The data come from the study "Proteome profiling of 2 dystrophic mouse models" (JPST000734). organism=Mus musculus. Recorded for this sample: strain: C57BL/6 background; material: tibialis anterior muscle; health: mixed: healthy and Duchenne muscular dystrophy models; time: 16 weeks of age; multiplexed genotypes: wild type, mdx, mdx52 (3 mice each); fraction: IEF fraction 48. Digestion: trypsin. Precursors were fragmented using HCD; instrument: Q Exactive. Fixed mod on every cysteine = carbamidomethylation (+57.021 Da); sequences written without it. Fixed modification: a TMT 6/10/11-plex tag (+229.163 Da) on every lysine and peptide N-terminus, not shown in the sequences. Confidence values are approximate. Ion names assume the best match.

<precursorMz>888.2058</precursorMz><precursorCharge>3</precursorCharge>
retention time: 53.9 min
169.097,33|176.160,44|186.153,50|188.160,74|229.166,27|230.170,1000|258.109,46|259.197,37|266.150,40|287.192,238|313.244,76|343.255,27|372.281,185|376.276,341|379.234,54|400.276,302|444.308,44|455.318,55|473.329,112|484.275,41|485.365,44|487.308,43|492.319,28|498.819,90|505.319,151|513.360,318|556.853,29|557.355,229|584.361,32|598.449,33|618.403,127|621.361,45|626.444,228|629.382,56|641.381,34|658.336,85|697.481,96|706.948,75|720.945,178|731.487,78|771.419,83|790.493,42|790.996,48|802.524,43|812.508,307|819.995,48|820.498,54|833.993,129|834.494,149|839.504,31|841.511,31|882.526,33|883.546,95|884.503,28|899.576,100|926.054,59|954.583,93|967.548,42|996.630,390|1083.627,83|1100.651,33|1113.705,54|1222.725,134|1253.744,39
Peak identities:
internal PA: 169.097
whole tag: 230.170
internal ADA: 258.109
a1: 259.197
internal PPA: 266.150
b1: 287.192
a2: 372.281
y1: 376.276
internal PPAL: 379.234
b2: 400.276
internal KP: 455.318
a3: 485.365
y2-H2O: 487.308
internal PPALL: 492.319
y7^2+: 498.819
y2: 505.319
b3: 513.360
internal EKP: 584.361
a4: 598.449
y3: 618.403
internal PPALLE: 621.361
b4: 626.444
internal AAEK: 629.382
b5: 697.481
b10^2+: 720.945
y4: 731.487
y10^2+: 790.493
y10^2+ iso1: 790.996
y5: 802.524
b6: 812.508
b12^2+: 833.993
b12^2+ iso1: 834.494
b13^2+: 882.526
b7: 883.546
y6: 899.576
y13^2+: 926.054
b8: 954.583
y7: 996.630
b9: 1083.627
y9: 1222.725
Call: GILLADAAEKPEPPALLEK (confidence 0.99)
PTMs: only the fixed ones
Theoretical neutral mass: 2661.5925 Da
Error: +1.1 ppm
Explained intensity: 80%
Cleavages seen: 17 of 18
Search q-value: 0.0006
Taxon: Mus musculus